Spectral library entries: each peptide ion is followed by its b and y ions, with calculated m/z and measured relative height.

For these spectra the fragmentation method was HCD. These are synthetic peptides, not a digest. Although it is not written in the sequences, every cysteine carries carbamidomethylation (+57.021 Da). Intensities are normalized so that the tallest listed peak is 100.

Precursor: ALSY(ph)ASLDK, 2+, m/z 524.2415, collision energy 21
147.113=2 <y1>
185.128=40 <b2>
262.140=3 <y2>
272.160=4 <b3>
375.224=2 <y3>
432.181=22 <y7++>
462.256=4 <y4>
488.723=20 <y8++>
533.293=6 <y5>
586.227=1 <b5>
776.323=8 <y6>
863.355=100 <y7>
901.370=2 <b8>
976.439=1 <y8>

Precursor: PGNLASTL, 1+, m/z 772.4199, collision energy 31
155.081=7 <b2>
233.150=3 <y2>
269.124=100 <b3>
320.182=2 <y3>
382.208=50 <b4>
453.246=38 <b5>
540.278=14 <b6>
641.325=4 <b7>

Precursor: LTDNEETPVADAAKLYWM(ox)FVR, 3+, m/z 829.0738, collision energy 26
175.119=5 <y1>
215.139=27 <b2>
330.166=6 <b3>
421.256=2 <y3>
444.209=5 <b4>
568.291=2 <y4>
573.251=12 <b5>
579.810=3 <y8++>
615.329=2 <y9++>
650.847=5 <y10++>
702.294=5 <b6>
708.361=5 <y11++>
743.879=14 <y12++>
754.370=9 <y5>
793.413=3 <y13++>
803.342=4 <b7>
841.940=100 <y14++>
892.464=59 <y15++>
917.434=16 <y6>
956.985=61 <y16++>
1021.506=25 <y17++>
1030.518=14 <y7>
1070.500=5 <b10>
1078.528=24 <y18++>
1136.041=59 <y19++>
1158.613=5 <y8>
1186.565=15 <y20++>
1229.650=4 <y9>
1256.564=1 <b12>
1300.687=4 <y10>
1415.714=4 <y11>
1486.751=3 <y12>
1585.820=1 <y13>
1682.872=4 <y14>

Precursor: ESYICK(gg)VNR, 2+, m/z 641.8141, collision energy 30
175.119=16 <y1>
217.082=8 <b2>
289.162=17 <y2>
380.145=10 <b3>
388.230=16 <y3>
395.703=12 <y5++>
452.245=13 <y6++>
533.777=8 <y7++>
630.368=22 <y4>
790.399=100 <y5>
903.483=38 <y6>
1066.546=10 <y7>